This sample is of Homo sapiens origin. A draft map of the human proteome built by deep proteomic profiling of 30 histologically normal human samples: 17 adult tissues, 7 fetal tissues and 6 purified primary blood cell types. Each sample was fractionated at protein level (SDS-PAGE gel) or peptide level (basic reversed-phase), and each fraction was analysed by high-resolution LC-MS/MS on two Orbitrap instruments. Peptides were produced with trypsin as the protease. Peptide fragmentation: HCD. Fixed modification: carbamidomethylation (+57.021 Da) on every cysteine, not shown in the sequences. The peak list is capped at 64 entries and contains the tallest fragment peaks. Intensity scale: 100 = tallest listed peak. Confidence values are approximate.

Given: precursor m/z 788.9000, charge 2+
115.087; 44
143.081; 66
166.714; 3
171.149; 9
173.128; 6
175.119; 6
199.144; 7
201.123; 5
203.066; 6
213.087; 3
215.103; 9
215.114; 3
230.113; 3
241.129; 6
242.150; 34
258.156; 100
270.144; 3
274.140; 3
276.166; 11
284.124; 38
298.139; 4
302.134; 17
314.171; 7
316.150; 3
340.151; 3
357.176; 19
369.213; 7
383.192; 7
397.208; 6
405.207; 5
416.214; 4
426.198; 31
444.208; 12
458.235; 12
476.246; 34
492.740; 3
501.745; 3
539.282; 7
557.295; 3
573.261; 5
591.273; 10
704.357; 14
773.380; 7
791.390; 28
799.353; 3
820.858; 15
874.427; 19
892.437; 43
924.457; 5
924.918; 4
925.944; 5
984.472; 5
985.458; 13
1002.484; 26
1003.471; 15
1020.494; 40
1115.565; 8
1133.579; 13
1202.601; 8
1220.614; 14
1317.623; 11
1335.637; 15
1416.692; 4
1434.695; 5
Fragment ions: 175.119: y1, 276.166: y2, 405.207: y3, 476.246: y4, 591.273: y5, 704.357: y6, 791.390: y7, 892.437: y8, 1020.494: y9, 1133.579: y10, 1220.614: y11, 1335.637: y12, 1434.695: y13, 143.081: b1, 242.150: b2, 357.176: b3, 444.208: b4, 557.295: b5, 258.156: y2-H2O, 458.235: y4-H2O, 573.261: y5-H2O, 773.380: y7-H2O, 874.427: y8-H2O, 1002.484: y9-H2O, 1003.471: y9-NH3, 501.745: y9-H2O++, 1115.565: y10-H2O, 1202.601: y11-H2O, 1317.623: y12-H2O, 1416.692: y13-H2O, 426.198: b4-H2O, 539.282: b5-H2O, 115.087: a1, 416.214: a4, 173.128: int SL-CO, 201.123: int SL, 203.066: int DS, 215.103: int VD, 230.113: int QT, 284.124: int VDS-H2O, 298.139: int DSL-H2O, 302.134: int VDS, 316.150: int DSL
Top hit: [+43.0058]-VVDSLQTSLDAETR, 99%
Modifications: carbamylation on the N-terminus
Precursor mass error: +7.2 ppm
Matched intensity: 86%
Bond coverage: 13 of 13
Measured neutral mass: 1575.785 Da
Order taken from the database: none